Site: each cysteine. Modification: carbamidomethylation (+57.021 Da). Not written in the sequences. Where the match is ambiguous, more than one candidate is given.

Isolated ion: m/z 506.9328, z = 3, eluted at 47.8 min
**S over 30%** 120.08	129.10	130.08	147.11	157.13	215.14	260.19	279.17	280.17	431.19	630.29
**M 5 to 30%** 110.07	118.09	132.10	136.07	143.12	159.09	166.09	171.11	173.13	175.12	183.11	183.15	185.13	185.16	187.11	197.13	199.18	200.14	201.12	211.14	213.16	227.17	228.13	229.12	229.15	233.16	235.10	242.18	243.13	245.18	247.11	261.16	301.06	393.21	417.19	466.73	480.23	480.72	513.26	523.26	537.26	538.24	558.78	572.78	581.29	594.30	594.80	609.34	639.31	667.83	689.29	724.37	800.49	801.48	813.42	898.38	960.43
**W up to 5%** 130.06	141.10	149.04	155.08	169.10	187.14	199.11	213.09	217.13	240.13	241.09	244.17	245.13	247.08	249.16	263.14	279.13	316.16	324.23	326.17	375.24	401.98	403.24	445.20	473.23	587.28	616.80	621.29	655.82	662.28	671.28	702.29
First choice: unidentified
Precursor neutral mass: 1517.777 Da

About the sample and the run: Experimental condition: organism: human gut metagenome; material: feces (ex vivo cultured gut microbiota). Digested with trypsin. Tandem mass spectra were obtained on Orbitrap Exploris 480 by means of HCD fragmentation.